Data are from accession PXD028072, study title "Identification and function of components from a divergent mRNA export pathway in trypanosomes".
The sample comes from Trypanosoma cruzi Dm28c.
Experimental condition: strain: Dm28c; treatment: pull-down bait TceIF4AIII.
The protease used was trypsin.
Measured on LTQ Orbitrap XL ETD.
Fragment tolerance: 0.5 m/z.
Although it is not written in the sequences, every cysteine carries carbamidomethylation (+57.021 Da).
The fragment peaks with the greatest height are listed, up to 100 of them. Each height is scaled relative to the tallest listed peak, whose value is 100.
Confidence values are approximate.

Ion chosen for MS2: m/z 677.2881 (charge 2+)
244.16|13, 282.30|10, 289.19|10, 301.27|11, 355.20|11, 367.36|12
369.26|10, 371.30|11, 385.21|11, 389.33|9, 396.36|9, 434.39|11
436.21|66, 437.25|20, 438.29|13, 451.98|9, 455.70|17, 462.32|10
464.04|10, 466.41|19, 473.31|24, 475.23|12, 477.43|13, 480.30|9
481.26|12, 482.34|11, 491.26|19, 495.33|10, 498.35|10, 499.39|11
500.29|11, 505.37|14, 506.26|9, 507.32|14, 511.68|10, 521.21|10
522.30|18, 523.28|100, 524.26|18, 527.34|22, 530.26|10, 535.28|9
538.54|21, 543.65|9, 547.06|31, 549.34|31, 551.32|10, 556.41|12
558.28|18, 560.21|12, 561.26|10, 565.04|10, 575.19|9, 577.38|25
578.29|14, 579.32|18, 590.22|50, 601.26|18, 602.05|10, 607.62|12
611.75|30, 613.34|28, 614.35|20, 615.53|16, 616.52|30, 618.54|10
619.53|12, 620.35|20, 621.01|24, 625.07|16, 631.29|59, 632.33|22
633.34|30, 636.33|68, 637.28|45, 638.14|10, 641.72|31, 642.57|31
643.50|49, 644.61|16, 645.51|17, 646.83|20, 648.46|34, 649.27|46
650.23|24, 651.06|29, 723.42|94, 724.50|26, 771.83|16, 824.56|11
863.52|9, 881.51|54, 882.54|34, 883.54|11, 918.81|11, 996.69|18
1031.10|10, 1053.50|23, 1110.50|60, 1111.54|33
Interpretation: NEGGDGTSSLM[Oxidation]NR
Confidence in the match: confident, 99%
PTMs: oxidation on M11
Formula: C50H84N18O24S
Calculated mass: 1352.5627 Da
Precursor mass error: -0.7 ppm
Share of listed intensity explained: 32%
Backbone bonds with an ion: 10 of 12
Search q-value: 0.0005
Protein match: pyridoxal kinase (TCDM_01468, V5BPL8)
Residues: 265-277
Species: Trypanosoma cruzi
Stretches of unproven order: G4-D5, N12-R13
Assigned peaks: y2+ = 289.19, y3+ = 436.21, y4+ = 549.34, y5+ = 636.33, y6+ = 723.42, y7+ = 824.56, y8+ = 881.51, y10+ = 1053.50, y11+ = 1110.50, y12++ = 620.35, b2+ = 244.16, b3+ = 301.27, b5+ = 473.31, b6+ = 530.26, b7+ = 631.29, y3+ iso1 = 437.25, b7+ iso1 = 632.33, y6+ iso1 = 724.50, y8+ iso1 = 882.54, y11+ iso1 = 1111.54